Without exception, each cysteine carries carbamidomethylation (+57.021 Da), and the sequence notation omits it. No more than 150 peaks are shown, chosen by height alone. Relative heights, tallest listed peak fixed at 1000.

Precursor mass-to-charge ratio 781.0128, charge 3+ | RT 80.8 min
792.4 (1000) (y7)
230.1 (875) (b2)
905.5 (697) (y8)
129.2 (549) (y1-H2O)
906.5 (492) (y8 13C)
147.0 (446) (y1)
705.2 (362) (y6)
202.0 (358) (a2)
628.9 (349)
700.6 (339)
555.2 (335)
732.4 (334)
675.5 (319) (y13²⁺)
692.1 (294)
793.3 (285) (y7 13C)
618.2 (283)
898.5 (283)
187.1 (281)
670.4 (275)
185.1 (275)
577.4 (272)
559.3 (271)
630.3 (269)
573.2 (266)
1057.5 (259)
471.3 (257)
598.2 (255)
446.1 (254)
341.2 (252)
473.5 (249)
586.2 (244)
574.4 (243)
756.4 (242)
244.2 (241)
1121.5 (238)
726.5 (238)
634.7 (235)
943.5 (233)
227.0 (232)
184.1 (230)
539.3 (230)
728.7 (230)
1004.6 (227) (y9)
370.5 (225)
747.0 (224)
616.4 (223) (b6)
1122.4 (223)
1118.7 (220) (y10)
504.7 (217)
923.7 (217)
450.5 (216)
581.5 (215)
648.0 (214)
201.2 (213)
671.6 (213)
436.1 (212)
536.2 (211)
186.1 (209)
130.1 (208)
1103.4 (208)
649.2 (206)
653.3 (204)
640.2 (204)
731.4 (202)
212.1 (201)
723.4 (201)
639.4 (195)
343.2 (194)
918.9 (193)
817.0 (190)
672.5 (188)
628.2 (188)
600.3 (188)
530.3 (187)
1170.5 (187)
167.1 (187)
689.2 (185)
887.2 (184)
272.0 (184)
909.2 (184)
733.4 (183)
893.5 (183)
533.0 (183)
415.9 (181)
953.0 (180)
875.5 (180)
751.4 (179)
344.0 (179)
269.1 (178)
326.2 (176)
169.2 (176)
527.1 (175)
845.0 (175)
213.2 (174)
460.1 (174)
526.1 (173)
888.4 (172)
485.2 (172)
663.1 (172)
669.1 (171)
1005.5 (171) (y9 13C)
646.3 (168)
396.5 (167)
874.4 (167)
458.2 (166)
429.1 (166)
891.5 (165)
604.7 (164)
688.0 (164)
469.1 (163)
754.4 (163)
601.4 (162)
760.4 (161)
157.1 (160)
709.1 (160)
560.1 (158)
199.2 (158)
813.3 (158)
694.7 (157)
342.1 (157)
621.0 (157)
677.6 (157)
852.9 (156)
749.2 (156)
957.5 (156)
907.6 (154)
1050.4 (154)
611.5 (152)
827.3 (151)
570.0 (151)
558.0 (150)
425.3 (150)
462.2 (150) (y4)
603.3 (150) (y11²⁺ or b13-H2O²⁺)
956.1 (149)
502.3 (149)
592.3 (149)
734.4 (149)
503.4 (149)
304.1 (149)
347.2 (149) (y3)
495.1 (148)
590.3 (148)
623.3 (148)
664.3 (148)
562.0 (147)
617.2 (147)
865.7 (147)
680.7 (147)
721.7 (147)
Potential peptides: {"DNGQNSSSDSSGSNVLSNEDSIK": 0.99}
PTMs: none; Calculated mass: 2339.9949 Da; Precursor mass error: +9.2 ppm; Intensity explained: 20%; Bonds covered: 11 of 22; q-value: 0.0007; Observed mass: 2340.017 Da; Order not fixed by the main ion series: D1-N2, G3-S6, S7-S10, S11-S13, N18-E19, S21-I22

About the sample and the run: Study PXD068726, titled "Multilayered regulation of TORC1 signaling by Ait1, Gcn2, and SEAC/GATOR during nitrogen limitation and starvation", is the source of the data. Organism: Saccharomyces cerevisiae. Proteins reduced/alkylated (TCEP, iodoacetamide), digested with LysC then trypsin, C18 desalted, phosphopeptides enriched with Ti(IV)-IMAC (flow-through kept for total protein); label-free LC-MS/MS on Orbitrap Fusion Lumos. Digestion of the proteins employed trypsin. The experiment used Orbitrap Fusion Lumos as its mass spectrometer. The fragment scans are low resolution (about ±0.5 m/z).